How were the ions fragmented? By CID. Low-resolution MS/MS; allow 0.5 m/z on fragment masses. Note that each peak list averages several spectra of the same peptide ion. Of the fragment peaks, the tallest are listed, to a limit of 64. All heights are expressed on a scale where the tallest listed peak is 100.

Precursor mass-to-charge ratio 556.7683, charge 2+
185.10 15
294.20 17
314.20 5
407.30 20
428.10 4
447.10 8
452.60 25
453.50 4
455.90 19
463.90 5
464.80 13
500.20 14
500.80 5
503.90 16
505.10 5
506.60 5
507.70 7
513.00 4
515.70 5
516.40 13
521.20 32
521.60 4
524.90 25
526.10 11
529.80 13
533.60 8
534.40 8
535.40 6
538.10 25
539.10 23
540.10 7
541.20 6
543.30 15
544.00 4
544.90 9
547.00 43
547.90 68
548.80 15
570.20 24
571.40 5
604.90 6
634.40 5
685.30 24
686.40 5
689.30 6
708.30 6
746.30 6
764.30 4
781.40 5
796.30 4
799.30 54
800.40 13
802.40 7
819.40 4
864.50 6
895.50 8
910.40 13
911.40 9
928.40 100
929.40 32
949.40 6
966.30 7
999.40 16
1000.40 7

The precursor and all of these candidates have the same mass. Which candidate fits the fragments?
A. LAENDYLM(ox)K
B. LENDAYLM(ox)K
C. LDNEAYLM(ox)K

Final answer: A, LAENDYLM(ox)K.

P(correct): 99%
Peak labels: {"b2": 185.10, "y2": 294.20, "b3": 314.20, "y3": 407.30, "b4": 428.10, "y7-H2O++": 455.90, "y7++": 464.80, "y8++": 500.20, "b5": 543.30, "prec-H2O++": 547.90, "y4": 570.20, "y5": 685.30, "y5 M+1": 686.40, "b6-NH3": 689.30, "y6-H2O": 781.40, "y6": 799.30, "y6 M+1": 800.40, "b7-NH3": 802.40, "b7": 819.40, "y7-H2O": 910.40, "y7": 928.40, "y7 M+1": 929.40, "b8-NH3": 949.40, "b8": 966.30, "y8": 999.40, "y8 M+1": 1000.40}